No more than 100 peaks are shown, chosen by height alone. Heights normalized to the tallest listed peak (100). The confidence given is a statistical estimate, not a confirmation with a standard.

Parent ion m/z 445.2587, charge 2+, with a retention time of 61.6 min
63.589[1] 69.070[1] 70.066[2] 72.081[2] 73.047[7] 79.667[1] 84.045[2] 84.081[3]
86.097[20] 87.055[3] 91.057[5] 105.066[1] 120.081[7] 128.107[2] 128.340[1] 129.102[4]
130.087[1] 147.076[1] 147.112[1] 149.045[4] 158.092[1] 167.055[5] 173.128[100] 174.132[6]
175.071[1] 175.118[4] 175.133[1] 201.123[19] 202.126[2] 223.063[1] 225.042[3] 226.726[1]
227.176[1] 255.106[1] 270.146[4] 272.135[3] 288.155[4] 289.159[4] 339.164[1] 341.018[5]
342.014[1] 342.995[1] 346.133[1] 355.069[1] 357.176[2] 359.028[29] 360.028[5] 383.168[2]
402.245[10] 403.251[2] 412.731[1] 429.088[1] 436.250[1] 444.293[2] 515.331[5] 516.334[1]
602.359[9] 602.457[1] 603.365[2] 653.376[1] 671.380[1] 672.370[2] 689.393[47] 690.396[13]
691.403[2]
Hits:
  SISSLINR (firm)
Calculated mass: 888.5029 Da
Cleavages seen: 5 of 7
Protein match: Transport permease protein (BATR1942_00945, A0ABM5LTH9)
Neutral mass: 888.503 Da
Order taken from the database: S1-I2, I6-N7
Peak labels: imm(L/I) = 86.097, imm(N) = 87.055, SS-CO internal = 147.076, y1-NH3 = 158.092, a2 = 173.128, a2 isotope = 174.132, SS internal = 175.071, y1 = 175.118, b2 = 201.123, b2 isotope = 202.126, LI internal = 227.176, b3-H2O = 270.146, y2-NH3 = 272.135, b3 = 288.155, b4-H2O = 357.176, y3 = 402.245, y3 isotope = 403.251, prec-H2O++ = 436.250, y4 = 515.331, y4 isotope = 516.334, y5 = 602.359, y5 isotope = 603.365, y6-H2O = 671.380, y6-NH3 = 672.370, y6 = 689.393, y6 isotope = 690.396, y6 2nd isotope = 691.403

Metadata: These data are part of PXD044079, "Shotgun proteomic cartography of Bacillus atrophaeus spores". Source organism: Bacillus atrophaeus ATCC 9372. The sample: strain: ATCC 9372; material: spores; extract: SDS-PAGE single band, trypsin digest. The proteins underwent trypsin digestion. Spectra were acquired on Q Exactive HF.